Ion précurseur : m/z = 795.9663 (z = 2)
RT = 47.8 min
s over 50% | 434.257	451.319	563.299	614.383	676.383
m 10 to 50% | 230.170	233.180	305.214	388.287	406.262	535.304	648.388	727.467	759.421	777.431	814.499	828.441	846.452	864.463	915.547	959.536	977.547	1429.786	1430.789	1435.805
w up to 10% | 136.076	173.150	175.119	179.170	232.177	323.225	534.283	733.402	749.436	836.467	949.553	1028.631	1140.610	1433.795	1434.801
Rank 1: (+304.21)-EEITSIYK(+304.21)
P(correct): 99%
Molecular formula: C60[13C]14H121N11[15N]4O22
Calculated mass: 1589.9162 Da
Precursor mass error: +1.2 ppm
Matched intensity: 79%
Bonds covered: 7 of 7
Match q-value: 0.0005
From protein: GPI inositol-deacylase (Pgap1, Q765A7)
Residues: 518-525
Organism: Rattus norvegicus
Measured neutral mass: 1589.918 Da
Peaks accounted for: b2 = 563.299 | y2 = 614.383 | y1 = 451.319 | b1 = 434.257 | b3 = 676.383 | b5-H2O = 846.452 | b5 = 864.463 | b6-H2O = 959.536 | b4 = 777.431 | whole tag = 305.214 | y5 = 915.547 | y4 = 814.499 | a2 = 535.304 | a3 = 648.388 | y3 = 727.467 | a1 = 406.262 | b6 = 977.547 | b4-H2O = 759.421 | b7 = 1140.610 | a6 = 949.553 | y6 = 1028.631 | imm Y = 136.076 | a5 = 836.467 | a4 = 749.436

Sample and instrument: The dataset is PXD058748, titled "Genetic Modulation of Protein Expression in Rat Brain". Origin (species): Rattus norvegicus. The sample: material: whole brain. Proteolysis was carried out with trypsin. For these measurements the instrument was Orbitrap Fusion and fragmentation was done by HCD.